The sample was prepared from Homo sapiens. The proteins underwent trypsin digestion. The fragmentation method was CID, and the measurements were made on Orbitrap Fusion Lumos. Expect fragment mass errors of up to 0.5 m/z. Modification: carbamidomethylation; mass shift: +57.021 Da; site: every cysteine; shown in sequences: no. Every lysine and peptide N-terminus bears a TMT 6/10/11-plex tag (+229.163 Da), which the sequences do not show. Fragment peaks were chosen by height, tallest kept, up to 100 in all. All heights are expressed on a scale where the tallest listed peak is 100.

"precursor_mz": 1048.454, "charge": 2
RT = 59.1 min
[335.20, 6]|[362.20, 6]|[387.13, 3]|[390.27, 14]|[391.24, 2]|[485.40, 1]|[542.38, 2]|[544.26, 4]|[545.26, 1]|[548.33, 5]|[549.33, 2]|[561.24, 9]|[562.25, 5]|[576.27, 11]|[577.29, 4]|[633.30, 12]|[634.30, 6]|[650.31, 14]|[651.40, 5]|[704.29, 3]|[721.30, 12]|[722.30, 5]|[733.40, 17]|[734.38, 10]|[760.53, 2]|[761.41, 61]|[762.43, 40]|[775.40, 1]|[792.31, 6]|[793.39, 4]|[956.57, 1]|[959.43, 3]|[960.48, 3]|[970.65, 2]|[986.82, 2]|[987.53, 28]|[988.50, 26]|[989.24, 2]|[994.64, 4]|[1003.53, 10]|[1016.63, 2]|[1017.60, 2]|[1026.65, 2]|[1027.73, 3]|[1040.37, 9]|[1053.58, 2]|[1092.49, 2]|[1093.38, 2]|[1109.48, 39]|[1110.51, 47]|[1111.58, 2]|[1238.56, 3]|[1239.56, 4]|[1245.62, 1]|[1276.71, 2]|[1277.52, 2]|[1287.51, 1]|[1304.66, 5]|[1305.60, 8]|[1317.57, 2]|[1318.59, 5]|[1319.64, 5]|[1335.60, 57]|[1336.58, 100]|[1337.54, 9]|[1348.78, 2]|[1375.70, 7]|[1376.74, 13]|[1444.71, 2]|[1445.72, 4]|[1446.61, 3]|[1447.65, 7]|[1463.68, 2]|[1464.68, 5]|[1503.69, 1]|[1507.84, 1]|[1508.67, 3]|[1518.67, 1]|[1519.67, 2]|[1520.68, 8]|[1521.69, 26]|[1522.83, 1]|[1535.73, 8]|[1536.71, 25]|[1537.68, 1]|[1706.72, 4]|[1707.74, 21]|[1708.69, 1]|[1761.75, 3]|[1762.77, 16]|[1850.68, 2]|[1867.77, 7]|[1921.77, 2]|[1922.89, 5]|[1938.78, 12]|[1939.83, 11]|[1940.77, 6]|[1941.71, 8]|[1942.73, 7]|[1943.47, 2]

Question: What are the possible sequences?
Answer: CWGQPEGPYACPECR (high)

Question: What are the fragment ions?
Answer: [(335.20, "y_2"), (362.20, "a_1"), (390.27, "b_1"), (391.24, "b_1 isotope"), (544.26, "y_4-NH3"), (545.26, "y_4-NH3 isotope"), (548.33, "a_2"), (561.24, "y_4"), (576.27, "b_2"), (577.29, "b_2 isotope"), (633.30, "b_3"), (634.30, "b_3 isotope"), (704.29, "y_5-NH3"), (721.30, "y_5"), (722.30, "y_5 isotope"), (733.40, "a_4"), (761.41, "b_4"), (792.31, "y_6"), (959.43, "a_6"), (987.53, "b_6"), (1040.37, "prec-NH3++"), (1092.49, "y_9-NH3"), (1109.48, "y_9"), (1238.56, "y_10"), (1276.71, "a_9"), (1304.66, "b_9"), (1317.57, "y_11-H2O"), (1318.59, "y_11-NH3"), (1335.60, "y_11"), (1375.70, "b_10"), (1445.72, "y_12-H2O"), (1518.67, "b_11-NH3"), (1520.68, "y_13"), (1535.73, "b_11"), (1706.72, "y_14"), (1761.75, "b_13"), (1921.77, "b_14")]